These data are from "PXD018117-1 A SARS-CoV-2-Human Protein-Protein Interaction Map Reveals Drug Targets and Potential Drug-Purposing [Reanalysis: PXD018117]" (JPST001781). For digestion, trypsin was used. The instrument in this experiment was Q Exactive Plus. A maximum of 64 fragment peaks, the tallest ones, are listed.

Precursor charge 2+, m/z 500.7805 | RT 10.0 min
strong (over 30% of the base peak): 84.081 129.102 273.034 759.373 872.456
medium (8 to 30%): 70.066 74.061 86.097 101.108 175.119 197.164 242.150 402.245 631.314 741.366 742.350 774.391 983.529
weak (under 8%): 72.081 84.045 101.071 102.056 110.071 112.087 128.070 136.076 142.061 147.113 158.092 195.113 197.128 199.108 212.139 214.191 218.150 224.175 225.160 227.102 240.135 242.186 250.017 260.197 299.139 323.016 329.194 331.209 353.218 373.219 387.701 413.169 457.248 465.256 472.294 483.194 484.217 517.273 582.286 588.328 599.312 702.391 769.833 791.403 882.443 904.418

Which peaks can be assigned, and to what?
- 72.081: Imm-V
- 84.045: Imm-Q-17
- 84.081: Imm-K-17
- 86.097: Imm-L/I
- 101.071: Imm-Q
- 101.108: a1
- 112.087: Imm-R-17
- 158.092: y1-17
- 175.119: y1
- 214.191: a2
- 224.175: b2-18
- 225.160: b2-17
- 242.186: b2
- 331.209: y3
- 353.218: b3-17
- 402.245: y4
- 517.273: y5
- 582.286: b5-17
- 599.312: b5
- 631.314: y6
- 741.366: y7-18
- 742.350: y7-17
- 759.373: y7
- 872.456: y8

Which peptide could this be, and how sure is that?
KIQNDAGVR [99%]